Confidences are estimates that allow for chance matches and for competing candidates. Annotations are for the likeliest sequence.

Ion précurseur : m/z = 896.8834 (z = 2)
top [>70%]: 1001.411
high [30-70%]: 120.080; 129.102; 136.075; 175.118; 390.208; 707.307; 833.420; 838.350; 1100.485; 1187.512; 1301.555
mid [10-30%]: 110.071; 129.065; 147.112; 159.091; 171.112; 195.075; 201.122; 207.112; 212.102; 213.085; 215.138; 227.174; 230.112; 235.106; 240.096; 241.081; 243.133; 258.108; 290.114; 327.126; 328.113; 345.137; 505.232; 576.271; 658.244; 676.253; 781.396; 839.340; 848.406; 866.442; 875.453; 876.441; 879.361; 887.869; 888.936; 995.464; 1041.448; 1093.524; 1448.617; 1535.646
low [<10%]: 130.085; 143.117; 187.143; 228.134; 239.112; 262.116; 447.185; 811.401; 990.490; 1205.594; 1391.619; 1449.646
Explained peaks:
120.080	Imm-F
129.065	int(GA)
136.075	Imm-Y
175.118	y1
207.112	int(SF-CO)
230.112	a2
235.106	int(SF)
240.096	b2-H2O
241.081	b2-NH3
258.108	b2
262.116	int(FN)
327.126	b3-H2O
328.113	b3-NH3
345.137	b3
390.208	y4
505.232	y5
576.271	y6
676.253	b6-NH3
707.307	y7
838.350	y8
887.869	precursor-H2O^2+
1001.411	y9
1100.485	y10
1187.512	y11
1301.555	y12
1448.617	y13
1535.646	y14
Potential peptides:
#1 QESFNSVYMMADSGAR 99%
Modified residues: none | Formula: C74H113N21O27S2 | Error: -1.9 ppm | Intensity explained: 57% | Neutral mass: 1791.752 Da | Order not shown by the fragments: Q1-E2, S13-A15

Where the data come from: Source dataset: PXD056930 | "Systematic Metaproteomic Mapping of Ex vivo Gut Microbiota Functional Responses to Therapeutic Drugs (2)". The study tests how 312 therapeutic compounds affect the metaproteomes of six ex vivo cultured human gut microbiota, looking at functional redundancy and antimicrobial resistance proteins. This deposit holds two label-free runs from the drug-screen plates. Experimental condition: organism: human gut metagenome; material: feces (ex vivo cultured gut microbiota). enzyme=trypsin. Measured on Orbitrap Exploris 480 (HCD).